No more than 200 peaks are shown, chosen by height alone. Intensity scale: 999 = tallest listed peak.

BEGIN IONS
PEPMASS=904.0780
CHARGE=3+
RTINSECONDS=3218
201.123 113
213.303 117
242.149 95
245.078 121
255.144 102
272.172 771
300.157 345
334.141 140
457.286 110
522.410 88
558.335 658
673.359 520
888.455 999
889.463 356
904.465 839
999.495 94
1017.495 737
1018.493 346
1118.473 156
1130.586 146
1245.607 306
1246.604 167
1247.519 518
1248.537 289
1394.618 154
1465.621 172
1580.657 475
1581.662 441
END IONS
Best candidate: IADEMESRADEFADLESQDTGKPR - high
Calculated monoisotopic mass: 2709.2188 Da
Error: -2.4 ppm
Matched intensity: 82%
Bonds covered: 11 of 23
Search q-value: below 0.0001
Residues the ladder does not order: I1-D3, E4-D10, F12-A13, S17-Q18, G21-K22, P23-R24
Fragment annotation: 245.078: int(DE), 255.144: y2-NH3+, 272.172: y2+, 300.157: b3+, 334.141: int(FAD), 457.286: y4+, 558.335: y5+, 673.359: y6+, 888.455: y8+, 889.463: y8+ iso1, 999.495: y9-H2O+, 1017.495: y9+, 1018.493: y9+ iso1, 1118.473: b10+, 1130.586: y10+, 1245.607: y11+, 1246.604: y11+ iso1, 1247.519: b11+, 1465.621: b13+, 1580.657: b14+, 1581.662: b14+ iso1

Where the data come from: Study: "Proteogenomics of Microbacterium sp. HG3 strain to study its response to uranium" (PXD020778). Species sampled: Microbacterium sp. The protein sample was treated with trypsin for digestion. MS/MS acquired on Q Exactive HF.